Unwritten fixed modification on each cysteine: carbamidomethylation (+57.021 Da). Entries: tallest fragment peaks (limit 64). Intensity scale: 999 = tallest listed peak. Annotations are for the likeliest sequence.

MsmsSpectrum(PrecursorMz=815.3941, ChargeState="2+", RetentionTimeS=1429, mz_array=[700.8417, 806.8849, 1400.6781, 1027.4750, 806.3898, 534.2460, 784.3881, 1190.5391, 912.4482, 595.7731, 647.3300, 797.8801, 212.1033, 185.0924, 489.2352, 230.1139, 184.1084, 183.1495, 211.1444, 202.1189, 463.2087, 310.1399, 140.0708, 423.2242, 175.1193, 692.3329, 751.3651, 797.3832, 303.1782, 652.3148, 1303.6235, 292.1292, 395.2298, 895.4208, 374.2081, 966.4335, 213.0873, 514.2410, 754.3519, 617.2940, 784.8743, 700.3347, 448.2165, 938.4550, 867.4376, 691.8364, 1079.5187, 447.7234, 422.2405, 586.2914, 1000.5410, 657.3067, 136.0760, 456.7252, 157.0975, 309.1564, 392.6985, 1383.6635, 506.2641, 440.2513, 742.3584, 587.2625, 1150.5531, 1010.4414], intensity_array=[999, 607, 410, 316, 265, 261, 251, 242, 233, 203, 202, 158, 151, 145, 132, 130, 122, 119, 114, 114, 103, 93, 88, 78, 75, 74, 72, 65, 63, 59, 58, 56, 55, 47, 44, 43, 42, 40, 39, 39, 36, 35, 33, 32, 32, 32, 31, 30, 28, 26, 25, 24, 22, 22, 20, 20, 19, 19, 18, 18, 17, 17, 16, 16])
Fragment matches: imm(Y) (136.08) | y1 (175.12) | internal PL-28 (183.15) | a2 (202.12) | internal PL (211.14) | b2-18 (212.10) | b2-17 (213.09) | b2 (230.11) | y3 (303.18) | b3-18 (309.16) | b3-17 (310.14) | internal PLY (374.21) | y7^2 (392.70) | b4-18 (422.24) | b4-17 (423.22) | b4 (440.25) | y8-17^2 (448.22) | y8^2 (456.73) | y4 (463.21) | internal PLYD (489.24) | y9^2 (514.24) | y5 (534.25) | b5-17 (586.29) | y10-17^2 (587.26) | y10^2 (595.77) | internal PLYDQ (617.29) | y6 (647.33) | y11^2 (652.31) | y12-18^2 (691.84) | y12-17^2 (692.33) | b6-18 (700.33) | y12^2 (700.84) | y13-18^2 (742.36) | y13^2 (751.37) | internal PLYDQH (754.35) | y7 (784.39) | prec-18^2 (806.39) | prec-17^2 (806.88) | y8-17 (895.42) | y8 (912.45) | b8-17 (966.43) | y9-17 (1010.44) | y9 (1027.48) | b9-17 (1079.52) | b10-17 (1150.55) | y10 (1190.54) | y11 (1303.62) | y12 (1400.68)
Candidate peptides:
1. QTPLYDQHLACGAR (confidence 99%)
Mods: only the fixed ones
Molecular formula: C69H108N22O22S
Monoisotopic mass: 1628.7729 Da
Mass error: +0.4 ppm
Explained intensity: 87%
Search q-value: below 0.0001
Precursor neutral mass: 1628.774 Da

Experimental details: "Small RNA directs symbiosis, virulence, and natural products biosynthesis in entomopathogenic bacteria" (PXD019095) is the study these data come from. The sample originates from Photorhabdus laumondii. The digesting enzyme was trypsin. MS used: Q Exactive.